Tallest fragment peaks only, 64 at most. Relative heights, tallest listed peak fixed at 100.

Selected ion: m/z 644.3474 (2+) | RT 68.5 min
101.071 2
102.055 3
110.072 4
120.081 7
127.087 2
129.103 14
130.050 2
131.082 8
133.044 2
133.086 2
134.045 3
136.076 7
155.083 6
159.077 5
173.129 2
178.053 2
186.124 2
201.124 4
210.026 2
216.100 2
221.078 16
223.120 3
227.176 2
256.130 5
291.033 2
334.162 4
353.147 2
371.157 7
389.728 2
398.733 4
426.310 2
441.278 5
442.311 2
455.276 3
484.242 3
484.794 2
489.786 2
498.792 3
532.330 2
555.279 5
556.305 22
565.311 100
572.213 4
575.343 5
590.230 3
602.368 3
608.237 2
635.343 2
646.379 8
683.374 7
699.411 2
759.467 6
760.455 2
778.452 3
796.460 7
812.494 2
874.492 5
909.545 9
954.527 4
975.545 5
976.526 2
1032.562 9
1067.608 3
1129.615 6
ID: SAPGTDLAKILSD
Certainty: secure
PTMs: none
Chemical formula: C55H94N14O21
Calculated monoisotopic mass: 1286.6718 Da
Share of listed intensity explained: 66%
From protein: Keratin, type I cytoskeletal 19 (KRT19, P08727)
Location: 239-251
Taxon: Homo sapiens
Observed mass: 1286.680 Da
Ions assigned:
127.09,PG-CO internal
131.08,a(2)
134.05,y(1)
155.08,PG internal
159.08,b(2)
173.13,LS-CO internal
201.12,LS internal
221.08,y(2)
227.18,IL internal
256.13,b(3)
334.16,y(3)
371.16,PGTD internal
426.31,LAKI internal
484.24,PGTDL internal
555.28,PGTDLA internal
556.31,y(11)-H2O^2
565.31,y(11)^2
575.34,y(5)
635.34,prec-H2O^2
646.38,y(6)
759.47,y(7)
874.49,y(8)
954.53,b(10)
975.55,y(9)
1032.56,y(10)
1067.61,b(11)
1129.62,y(11)

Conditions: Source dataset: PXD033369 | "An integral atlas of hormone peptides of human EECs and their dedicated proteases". The specimen is from Homo sapiens. Conditions of this sample: genotype: wild type. Protease digestion: not performed. Data acquired on Orbitrap Exploris 480.